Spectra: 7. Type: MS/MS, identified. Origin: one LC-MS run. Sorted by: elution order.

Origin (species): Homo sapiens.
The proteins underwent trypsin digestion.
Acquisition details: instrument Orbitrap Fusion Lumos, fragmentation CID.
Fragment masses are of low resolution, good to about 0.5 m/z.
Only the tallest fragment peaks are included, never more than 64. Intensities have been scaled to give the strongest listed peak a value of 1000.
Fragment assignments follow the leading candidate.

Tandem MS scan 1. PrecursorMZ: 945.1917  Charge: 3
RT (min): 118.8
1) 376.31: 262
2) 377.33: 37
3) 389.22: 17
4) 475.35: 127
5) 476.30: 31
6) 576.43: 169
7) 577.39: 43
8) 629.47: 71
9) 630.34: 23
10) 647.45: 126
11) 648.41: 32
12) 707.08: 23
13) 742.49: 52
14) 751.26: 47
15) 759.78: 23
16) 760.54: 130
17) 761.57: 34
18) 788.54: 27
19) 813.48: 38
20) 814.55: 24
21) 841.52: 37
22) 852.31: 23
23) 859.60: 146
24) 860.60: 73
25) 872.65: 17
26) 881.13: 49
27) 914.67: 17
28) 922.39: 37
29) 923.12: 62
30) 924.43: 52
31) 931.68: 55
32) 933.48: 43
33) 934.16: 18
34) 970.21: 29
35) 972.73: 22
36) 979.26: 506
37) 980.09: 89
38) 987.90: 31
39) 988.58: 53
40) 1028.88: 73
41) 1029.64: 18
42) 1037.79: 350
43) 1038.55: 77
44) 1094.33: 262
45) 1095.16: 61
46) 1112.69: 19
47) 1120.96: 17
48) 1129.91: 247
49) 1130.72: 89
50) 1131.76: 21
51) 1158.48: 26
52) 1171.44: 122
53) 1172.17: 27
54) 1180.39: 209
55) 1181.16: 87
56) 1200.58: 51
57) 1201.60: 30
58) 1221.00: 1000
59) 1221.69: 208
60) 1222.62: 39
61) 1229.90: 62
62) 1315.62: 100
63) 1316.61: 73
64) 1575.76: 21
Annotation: 376.31: y1 +K(+229.16); 475.35: y2 +V; 576.43: y3 +T; 647.45: y4 +A; 760.54: y5 +L; 859.60: y6 +V; 972.73: y7 +I; 1130.72: y9 +GT; 813.48: b6; 1200.58: b9 +EEE; 1315.62: b10 +D; 707.08: b11++ +P; 1575.76: b12 +Y; 788.54: b12++; 881.13: b14++ +QG; 931.68: b15++ +T; 1037.79: b17++ +IV; 1094.33: b18++ +L; 1129.91: b19++ +A; 1180.39: b20++ +T; 1229.90: b21++ +V; 629.47: y4-H2O; 742.49: y5-H2O; 841.52: y6-H2O; 979.26: b16-H2O++; 1171.44: b20-H2O++; 1221.00: b21-H2O++; 377.33: y1 13C; 476.30: y2 13C; 577.39: y3 13C; 630.34: y4-H2O 13C; 648.41: y4 13C; 761.57: y5 13C; 814.55: b6 13C; 860.60: y6 13C; 1131.76: y9 13C; 1201.60: b9 13C; 1316.61: b10 13C
Peptide call: (+229.16)-VLNGTVEEEDPYQGTIVLATVK(+229.16) [0.99]
Formula: C121[13C]8H211N27[15N]2O41
Precursor error: +0.2 ppm
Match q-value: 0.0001
Taxon: Homo sapiens

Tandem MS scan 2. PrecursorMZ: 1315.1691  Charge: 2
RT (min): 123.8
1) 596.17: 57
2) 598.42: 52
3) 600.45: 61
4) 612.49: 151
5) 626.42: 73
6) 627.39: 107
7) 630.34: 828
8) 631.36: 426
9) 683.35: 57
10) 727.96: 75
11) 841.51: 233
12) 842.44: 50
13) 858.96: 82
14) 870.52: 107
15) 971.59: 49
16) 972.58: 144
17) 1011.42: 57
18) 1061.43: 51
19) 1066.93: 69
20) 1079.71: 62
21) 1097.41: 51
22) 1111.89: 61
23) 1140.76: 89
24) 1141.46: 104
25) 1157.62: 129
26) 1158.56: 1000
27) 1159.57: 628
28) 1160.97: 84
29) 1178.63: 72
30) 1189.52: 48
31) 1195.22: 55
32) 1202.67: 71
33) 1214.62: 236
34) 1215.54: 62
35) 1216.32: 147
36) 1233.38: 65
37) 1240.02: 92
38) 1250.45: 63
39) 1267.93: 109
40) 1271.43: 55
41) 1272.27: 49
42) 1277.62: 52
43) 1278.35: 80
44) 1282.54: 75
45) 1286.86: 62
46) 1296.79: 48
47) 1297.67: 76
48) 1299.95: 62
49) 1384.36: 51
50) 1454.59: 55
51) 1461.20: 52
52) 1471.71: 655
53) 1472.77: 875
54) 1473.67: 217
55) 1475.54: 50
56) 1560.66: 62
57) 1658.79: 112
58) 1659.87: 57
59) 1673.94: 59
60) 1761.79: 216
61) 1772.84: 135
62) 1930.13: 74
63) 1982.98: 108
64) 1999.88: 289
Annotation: 630.34: y6; 971.59: y9 +LLD; 1157.62: y11 +SV; 1214.62: y12 +G; 1471.71: y15 +GSL; 1673.94: y17 +SD; 626.42: b4; 683.35: b5 +G; 1158.56: b9; 1215.54: b10 +G; 1472.77: b13 +SLG; 1658.79: b15 +SV; 1999.88: b18 +LLD; 1982.98: b18-NH3; 598.42: a4; 841.51: a6; 631.36: y6 13C; 1159.57: b9 13C; 1473.67: b13 13C; 1659.87: b15 13C
Peptide call: (+229.16)-EGPLGWSSDGSLGSVLLDSPSSPR [0.90]
Formula: C111[13C]4H182N29[15N]O40
Precursor error: +0.1 ppm
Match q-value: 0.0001
Taxon: Homo sapiens

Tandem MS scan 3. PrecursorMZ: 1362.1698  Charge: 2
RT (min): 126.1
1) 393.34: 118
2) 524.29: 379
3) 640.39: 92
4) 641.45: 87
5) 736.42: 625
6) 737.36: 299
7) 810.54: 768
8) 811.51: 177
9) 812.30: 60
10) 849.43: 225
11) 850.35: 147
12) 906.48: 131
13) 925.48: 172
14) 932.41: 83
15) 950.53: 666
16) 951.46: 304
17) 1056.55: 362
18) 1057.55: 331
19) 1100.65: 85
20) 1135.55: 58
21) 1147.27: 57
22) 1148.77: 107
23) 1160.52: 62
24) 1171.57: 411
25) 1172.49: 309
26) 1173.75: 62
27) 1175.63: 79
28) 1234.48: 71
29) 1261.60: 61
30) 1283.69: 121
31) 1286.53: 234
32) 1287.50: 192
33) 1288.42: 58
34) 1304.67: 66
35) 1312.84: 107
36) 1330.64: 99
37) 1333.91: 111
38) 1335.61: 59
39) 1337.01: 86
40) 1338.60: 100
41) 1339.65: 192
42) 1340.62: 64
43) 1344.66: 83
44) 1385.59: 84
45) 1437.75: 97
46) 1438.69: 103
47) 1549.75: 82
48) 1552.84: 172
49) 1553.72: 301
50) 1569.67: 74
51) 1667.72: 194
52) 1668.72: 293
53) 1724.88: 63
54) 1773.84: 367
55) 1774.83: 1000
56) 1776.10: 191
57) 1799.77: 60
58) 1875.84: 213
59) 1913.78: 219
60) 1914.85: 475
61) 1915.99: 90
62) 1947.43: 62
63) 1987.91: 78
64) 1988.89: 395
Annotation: 640.39: y3 +YTK(+229.16); 810.54: y5 +GL; 925.48: y6 +D; 1056.55: y7 +M; 1171.57: y8 +D; 1286.53: y9 +D; 1385.59: y10 +V; 1773.84: y13 +PQY; 1987.91: y15 +LT; 1100.65: y17++ +PD; 393.34: b1 +(+229.16)-Y; 524.29: b2 +M; 736.42: b4 +PD; 849.43: b5 +L; 950.53: b6 +T; 1175.63: b8 +PQ; 1338.60: b9 +Y; 1437.75: b10 +V; 1552.84: b11 +D; 1667.72: b12 +D; 1913.78: b14 +MD; 932.41: b6-H2O; 737.36: b4 13C; 811.51: y5 13C; 850.35: b5 13C; 951.46: b6 13C; 1172.49: y8 13C; 1287.50: y9 13C; 1438.69: b10 13C
Peptide call: (+229.16)-YMPDLTPQYVDDMDGLYTK(+229.16) [0.99]
Formula: C117[13C]8H189N23[15N]2O38S2
Precursor error: -0.9 ppm
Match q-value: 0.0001
Taxon: Homo sapiens

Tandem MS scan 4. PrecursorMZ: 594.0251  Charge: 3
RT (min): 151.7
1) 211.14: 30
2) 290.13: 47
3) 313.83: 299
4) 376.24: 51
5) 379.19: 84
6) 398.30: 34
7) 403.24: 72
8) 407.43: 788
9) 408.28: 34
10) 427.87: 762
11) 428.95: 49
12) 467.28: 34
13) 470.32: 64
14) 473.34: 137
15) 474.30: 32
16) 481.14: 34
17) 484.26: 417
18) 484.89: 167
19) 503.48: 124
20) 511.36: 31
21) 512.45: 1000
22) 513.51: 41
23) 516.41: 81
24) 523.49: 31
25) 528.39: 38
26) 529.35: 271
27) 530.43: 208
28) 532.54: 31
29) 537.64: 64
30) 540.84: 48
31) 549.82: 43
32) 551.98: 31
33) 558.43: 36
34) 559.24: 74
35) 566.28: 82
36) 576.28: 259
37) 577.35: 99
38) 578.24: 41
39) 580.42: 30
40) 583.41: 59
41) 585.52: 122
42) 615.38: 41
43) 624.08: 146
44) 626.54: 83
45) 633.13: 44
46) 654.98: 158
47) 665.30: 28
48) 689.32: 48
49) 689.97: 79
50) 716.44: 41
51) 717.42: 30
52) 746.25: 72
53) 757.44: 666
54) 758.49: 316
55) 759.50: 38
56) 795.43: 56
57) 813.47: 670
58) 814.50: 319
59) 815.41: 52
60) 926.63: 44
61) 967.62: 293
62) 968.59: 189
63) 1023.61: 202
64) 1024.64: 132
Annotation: 290.13: y2 +DR; 403.24: y3 +L; 516.41: y4 +L; 615.38: y5 +V; 716.44: y6 +T; 813.47: y7 +P; 407.43: y7++; 926.63: y8 +L; 1023.61: y9 +P; 512.45: y9++; 529.35: b3 +(+229.16)-LSV; 313.83: b4++ +P; 757.44: b5 +M; 379.19: b5++; 427.87: b6++ +P; 967.62: b7 +L; 484.26: b7++; 583.41: b9++ +PT; 503.48: y9-H2O++; 511.36: b3-H2O; 624.08: b10-H2O++; 626.54: y11++ or b4; 758.49: b5 13C; 814.50: y7 13C; 968.59: b7 13C; 1024.64: y9 13C
Peptide call: (+229.16)-LSVPMPLPTVLLDR [0.99]
Formula: C79[13C]4H143N18[15N]O21S
Precursor error: +0.2 ppm
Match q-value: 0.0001
Taxon: Homo sapiens

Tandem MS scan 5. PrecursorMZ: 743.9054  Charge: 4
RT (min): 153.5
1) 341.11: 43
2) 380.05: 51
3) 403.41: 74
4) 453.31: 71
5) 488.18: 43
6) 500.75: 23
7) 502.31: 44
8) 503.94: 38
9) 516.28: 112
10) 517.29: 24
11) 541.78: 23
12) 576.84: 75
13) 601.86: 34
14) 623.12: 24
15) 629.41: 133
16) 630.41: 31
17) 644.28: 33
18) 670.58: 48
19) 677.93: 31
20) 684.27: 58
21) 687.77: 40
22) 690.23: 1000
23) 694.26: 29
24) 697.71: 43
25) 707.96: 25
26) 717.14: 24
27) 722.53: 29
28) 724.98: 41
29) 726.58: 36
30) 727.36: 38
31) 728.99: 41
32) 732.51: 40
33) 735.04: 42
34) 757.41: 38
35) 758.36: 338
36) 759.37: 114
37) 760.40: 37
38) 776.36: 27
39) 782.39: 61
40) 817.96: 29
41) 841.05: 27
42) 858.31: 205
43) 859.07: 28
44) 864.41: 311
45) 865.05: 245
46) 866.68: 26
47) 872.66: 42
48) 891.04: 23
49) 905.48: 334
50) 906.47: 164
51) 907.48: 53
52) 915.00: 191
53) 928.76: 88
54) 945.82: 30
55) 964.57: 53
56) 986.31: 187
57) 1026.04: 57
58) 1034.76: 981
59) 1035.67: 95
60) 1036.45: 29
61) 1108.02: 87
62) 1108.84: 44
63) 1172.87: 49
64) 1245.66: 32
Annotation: 502.31: y4; 864.41: y13++; 928.76: y14++ +Q; 986.31: y15++ +D; 1034.76: y16++ +P; 690.23: y16+++; 1108.02: y17++ +F; 516.28: b3 +(+229.16)-SQA; 629.41: b4 +L; 905.48: b6 +EF; 1245.66: b9 +PDQ; 758.36: b5 or y11++; 517.29: b3 13C; 630.41: b4 13C; 906.47: b6 13C
Peptide call: (+229.16)-SQALEFPDQPDIAEDLK(+229.16)DLITR [0.90]
Formula: C126[13C]8H216N30[15N]2O43
Precursor error: +0.6 ppm
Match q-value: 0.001
Taxon: Homo sapiens

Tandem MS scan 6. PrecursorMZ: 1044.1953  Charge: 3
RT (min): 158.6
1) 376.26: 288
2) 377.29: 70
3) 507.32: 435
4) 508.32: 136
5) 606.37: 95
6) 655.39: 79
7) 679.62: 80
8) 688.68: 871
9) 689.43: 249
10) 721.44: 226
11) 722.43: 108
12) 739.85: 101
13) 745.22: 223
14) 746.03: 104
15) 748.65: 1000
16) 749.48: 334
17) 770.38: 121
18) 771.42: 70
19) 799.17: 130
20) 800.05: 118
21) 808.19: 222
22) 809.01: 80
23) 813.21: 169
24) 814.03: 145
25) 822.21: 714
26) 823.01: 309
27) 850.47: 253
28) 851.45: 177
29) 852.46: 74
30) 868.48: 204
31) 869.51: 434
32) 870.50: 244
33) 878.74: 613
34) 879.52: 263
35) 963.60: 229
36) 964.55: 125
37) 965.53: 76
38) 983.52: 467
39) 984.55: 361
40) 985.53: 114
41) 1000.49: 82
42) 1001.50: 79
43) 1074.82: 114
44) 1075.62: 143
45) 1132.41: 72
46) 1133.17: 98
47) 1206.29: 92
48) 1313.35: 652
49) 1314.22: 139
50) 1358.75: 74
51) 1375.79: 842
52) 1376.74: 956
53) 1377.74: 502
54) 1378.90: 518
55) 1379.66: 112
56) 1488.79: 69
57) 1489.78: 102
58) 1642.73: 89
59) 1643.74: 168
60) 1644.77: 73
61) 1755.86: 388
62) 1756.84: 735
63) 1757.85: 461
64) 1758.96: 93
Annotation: 376.26: y1 +K(+229.16); 507.32: y2 +M; 606.37: y3 +V; 721.44: y4 +D; 850.47: y5 +E; 963.60: y6 +L; 1375.79: y10; 688.68: y10++; 1488.79: y11 +I; 745.22: y11++; 1074.82: y17++; 868.48: b5; 983.52: b6 +D; 748.65: b11++; 1642.73: b12 +F; 822.21: b12++; 1755.86: b13 +I; 878.74: b13++; 1358.75: y10-NH3; 869.51: b13-H2O++; 1075.62: b17-H2O++; 377.29: y1 13C; 508.32: y2 13C; 722.43: y4 13C; 964.55: y6 13C
Peptide call: (+229.16)-VFQTYDPEDNGFIPDSLLEDVMK(+229.16) [0.90]
Formula: C136[13C]8H218N28[15N]2O45S
Precursor error: +0.6 ppm
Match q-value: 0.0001
Taxon: Homo sapiens

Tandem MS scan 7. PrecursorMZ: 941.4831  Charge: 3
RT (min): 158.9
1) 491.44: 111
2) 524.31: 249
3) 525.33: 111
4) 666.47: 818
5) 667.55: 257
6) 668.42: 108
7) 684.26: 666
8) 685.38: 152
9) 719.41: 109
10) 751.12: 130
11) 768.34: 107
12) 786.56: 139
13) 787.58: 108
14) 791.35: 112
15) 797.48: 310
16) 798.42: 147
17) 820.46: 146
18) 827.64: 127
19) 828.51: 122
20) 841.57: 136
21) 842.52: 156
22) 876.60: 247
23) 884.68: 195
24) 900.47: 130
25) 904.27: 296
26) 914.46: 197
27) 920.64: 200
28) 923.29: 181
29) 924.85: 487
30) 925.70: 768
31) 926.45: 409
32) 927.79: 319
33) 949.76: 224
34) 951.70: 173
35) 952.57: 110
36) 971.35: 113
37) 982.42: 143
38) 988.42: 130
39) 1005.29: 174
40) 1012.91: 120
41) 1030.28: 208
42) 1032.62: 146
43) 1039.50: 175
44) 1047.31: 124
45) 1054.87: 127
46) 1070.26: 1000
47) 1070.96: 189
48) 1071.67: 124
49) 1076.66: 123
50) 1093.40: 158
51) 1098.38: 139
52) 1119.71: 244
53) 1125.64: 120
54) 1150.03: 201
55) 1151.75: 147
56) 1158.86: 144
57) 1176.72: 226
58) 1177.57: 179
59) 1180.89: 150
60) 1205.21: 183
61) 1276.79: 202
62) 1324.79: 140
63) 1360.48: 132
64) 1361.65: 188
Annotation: 524.31: y4; 684.26: y5 +C(+57.02); 797.48: y6 +L; 925.70: y7 +Q; 666.47: b4; 951.70: b7 +PST; 719.41: b11++; 827.64: b13++ +SE; 949.76: b15++ +ML; 1070.26: b17++ +QL; 1150.03: b18++ +C(+57.02); 1324.79: b21++ +SYV; 525.33: y4 13C; 667.55: b4 13C; 685.38: y5 13C; 798.42: y6 13C; 952.57: b7 13C
Peptide call: (+229.16)-IPLIPSTPEEMSEMLQLC(+57.02)SYVR [0.90]
Formula: C121[13C]4H205N28[15N]O38S3
Precursor error: +0.3 ppm
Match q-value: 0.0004
Taxon: Homo sapiens